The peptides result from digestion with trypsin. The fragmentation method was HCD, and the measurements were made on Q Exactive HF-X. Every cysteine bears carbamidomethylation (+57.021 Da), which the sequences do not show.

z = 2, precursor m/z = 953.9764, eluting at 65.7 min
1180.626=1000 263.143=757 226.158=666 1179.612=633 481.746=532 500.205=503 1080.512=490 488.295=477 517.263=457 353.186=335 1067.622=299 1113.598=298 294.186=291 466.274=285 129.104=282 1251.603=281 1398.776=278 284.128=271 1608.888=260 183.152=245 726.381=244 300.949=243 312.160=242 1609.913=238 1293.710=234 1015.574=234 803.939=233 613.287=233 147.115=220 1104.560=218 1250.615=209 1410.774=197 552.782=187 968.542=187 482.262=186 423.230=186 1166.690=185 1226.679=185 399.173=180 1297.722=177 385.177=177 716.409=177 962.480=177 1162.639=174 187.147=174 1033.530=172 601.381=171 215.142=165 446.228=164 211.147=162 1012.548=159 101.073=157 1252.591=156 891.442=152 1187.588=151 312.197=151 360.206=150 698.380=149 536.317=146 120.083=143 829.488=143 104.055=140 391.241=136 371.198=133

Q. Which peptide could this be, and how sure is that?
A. MNQQENFWLDLPKPF 99%

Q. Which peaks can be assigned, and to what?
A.
263.143  y2
391.241  y3
488.295  y4
601.381  y5
716.409  y6
829.488  y7
1015.574  y8
1162.639  y9
101.073  Q immonium
104.055  M immonium
120.083  F immonium

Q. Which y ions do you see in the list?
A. y2, y3, y4, y5, y6, y7, y8 and y9.

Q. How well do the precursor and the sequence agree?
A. Referenced to the computed m/z of 953.9615, the error is +15.7 ppm.